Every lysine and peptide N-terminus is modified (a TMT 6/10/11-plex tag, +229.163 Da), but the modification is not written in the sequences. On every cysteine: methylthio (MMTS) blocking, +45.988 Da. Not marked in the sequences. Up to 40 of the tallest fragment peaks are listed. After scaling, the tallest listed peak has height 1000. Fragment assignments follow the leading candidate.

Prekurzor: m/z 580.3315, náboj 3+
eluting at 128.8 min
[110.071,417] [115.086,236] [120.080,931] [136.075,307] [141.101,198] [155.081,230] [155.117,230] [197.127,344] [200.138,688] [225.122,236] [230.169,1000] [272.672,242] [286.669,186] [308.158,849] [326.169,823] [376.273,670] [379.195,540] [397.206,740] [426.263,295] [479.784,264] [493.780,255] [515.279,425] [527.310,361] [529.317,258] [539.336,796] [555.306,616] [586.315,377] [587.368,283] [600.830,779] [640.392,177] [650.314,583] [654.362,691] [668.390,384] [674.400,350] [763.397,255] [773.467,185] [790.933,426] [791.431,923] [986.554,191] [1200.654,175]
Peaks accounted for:
- 376.273: y1
- 539.336: y2
- 654.362: y3
- 286.669: b3(2+)
- 986.554: b7
- 493.780: b7(2+)
- 1200.654: b9
- 600.830: b9(2+)
- 426.263: b2-17
- 555.306: b3-17
- 668.390: b4-17
- 397.206: int. ELPG
- 120.080: Imm-F
- 136.075: Imm-Y
- 230.169: cleaved tag
Rank 1: GRELPGFVDYK
Match probability: 99%
Modifications: only the fixed ones
Chemical formula: C75[13C]8H129N17[15N]2O21
Monoisotopic mass: 1737.9820 Da
Error: -5.3 ppm
Intensity explained: 45%
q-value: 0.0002
Observed mass: 1737.973 Da

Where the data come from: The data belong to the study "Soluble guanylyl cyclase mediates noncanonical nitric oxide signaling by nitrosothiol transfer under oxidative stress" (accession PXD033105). Species in the dataset: Mus musculus and Rattus norvegicus. The protein sample was treated with trypsin for digestion. Instrument = Q Exactive HF.